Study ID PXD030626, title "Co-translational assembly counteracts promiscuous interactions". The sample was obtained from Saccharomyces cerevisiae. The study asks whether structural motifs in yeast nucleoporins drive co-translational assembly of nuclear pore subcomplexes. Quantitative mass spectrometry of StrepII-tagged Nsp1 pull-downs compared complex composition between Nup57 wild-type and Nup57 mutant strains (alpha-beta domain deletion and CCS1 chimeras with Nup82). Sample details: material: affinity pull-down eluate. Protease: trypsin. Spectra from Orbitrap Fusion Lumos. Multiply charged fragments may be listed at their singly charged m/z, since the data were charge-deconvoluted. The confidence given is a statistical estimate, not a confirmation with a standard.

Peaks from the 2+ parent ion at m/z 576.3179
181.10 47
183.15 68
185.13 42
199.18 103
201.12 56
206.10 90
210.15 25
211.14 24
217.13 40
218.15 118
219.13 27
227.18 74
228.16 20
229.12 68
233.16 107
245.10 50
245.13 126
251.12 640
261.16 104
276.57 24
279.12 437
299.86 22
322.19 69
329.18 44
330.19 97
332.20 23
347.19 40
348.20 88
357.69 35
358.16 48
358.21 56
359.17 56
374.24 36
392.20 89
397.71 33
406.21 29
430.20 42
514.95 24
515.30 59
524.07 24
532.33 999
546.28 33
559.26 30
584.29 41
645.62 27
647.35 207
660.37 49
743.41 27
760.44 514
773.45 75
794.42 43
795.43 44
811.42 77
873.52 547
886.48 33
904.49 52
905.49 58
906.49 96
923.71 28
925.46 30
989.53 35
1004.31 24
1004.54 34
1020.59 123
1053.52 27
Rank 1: MFILDPIFR (almost certain)
Modified residues: none; Formula: C56H86N12O12S; Monoisotopic mass: 1150.6209 Da; Bond coverage: 6 of 8; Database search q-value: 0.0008; Peptide ends: one end was not made by the enzyme; Stretches of unproven order: P6-I7, F8-R9
Interpreted peaks:
mz,ion
183.15,int. PI-CO
199.18,int. IL-CO
201.12,int. LD-CO
211.14,int. PI
227.18,int. IL
229.12,int. LD
233.16,int. FI-CO
251.12,a2
261.16,int. FI
279.12,b2
322.19,y2
358.21,int. PIF
374.24,int. FIL
392.20,b3
515.30,y4-NH3
532.33,y4
647.35,y5
743.41,y6-NH3
760.44,y6
873.52,y7
1020.59,y8